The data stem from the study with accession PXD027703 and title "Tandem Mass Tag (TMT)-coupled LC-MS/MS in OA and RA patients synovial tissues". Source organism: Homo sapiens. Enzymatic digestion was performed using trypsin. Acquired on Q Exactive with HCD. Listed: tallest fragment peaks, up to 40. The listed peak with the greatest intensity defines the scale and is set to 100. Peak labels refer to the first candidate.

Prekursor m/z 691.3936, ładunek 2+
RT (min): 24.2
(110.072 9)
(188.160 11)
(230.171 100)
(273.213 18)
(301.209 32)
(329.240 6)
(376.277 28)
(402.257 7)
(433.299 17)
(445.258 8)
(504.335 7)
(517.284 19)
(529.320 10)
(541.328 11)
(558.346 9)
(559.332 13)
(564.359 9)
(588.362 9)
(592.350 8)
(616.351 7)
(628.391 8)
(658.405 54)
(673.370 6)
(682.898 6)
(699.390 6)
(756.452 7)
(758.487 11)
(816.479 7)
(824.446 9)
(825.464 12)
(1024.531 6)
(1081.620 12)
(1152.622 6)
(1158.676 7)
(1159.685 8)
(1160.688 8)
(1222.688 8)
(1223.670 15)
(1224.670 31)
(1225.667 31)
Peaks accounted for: 376.28 (y1) | 592.35 (y3) | 824.45 (y5) | 301.21 (b1) | 445.26 (b3) | 558.35 (b4) | 273.21 (a1) | 230.17 (intact tag)
ID: (+229.16)-AGSLTMSEK(+229.16)
Probability correct: 98%
Intensity explained: 35%
Bond coverage: 5 of 8
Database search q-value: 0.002
Cleavage: one end was not made by the enzyme